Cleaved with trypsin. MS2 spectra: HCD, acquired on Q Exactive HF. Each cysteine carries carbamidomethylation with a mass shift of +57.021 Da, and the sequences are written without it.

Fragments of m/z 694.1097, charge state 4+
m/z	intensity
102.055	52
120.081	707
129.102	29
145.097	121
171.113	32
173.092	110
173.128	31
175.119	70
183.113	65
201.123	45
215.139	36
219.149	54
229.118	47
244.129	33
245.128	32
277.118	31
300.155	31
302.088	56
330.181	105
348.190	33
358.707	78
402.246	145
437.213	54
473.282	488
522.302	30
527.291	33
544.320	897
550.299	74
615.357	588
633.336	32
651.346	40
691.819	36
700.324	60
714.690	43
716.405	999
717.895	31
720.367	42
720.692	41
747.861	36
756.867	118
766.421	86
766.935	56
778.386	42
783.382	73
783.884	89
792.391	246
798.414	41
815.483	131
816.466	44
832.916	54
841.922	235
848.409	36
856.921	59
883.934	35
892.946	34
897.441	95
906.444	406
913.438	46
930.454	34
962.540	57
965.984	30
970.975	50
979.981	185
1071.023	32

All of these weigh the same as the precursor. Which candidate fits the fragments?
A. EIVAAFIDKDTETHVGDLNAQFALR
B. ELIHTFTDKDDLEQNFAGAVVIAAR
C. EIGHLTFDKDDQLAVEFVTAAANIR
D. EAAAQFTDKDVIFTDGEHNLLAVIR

Candidate C: EIGHLTFDKDDQLAVEFVTAAANIR.

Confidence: 0.99
Matched peaks: 102.055 [a1]; 120.081 [imm. F]; 145.097 [internal-TA-CO]; 171.113 [internal-IG]; 173.092 [internal-TA]; 173.128 [internal-VT-CO]; 175.119 [y1]; 183.113 [internal-VT-H2O]; 201.123 [internal-VT]; 215.139 [a2]; 229.118 [internal-VE]; 244.129 [internal-DK]; 277.118 [internal-EF]; 300.155 [b3]; 330.181 [internal-FVT-H2O]; 348.190 [internal-FVT]; 358.707 [y7++]; 402.246 [y3]; 437.213 [b4]; 473.282 [y4]; 522.302 [a5]; 527.291 [y5-NH3]; 544.320 [y5]; 550.299 [b5]; 615.357 [y6]; 633.336 [b6-H2O]; 651.346 [b6]; 691.819 [b12-NH3++]; 700.324 [b12++]; 716.405 [y7]; 720.367 [b19+++]; 747.861 [b13-H2O++]; 756.867 [b13++]; 783.382 [b14-H2O++]; 783.884 [b14-H2O++ M+1]; 792.391 [b14++]; 798.414 [b7]; 832.916 [b15-H2O++]; 841.922 [b15++]; 897.441 [b16-H2O++]; 906.444 [b16++]; 913.438 [b8]; 962.540 [y9]; 970.975 [b17-H2O++]; 979.981 [b17++]; 1071.023 [b19-H2O++]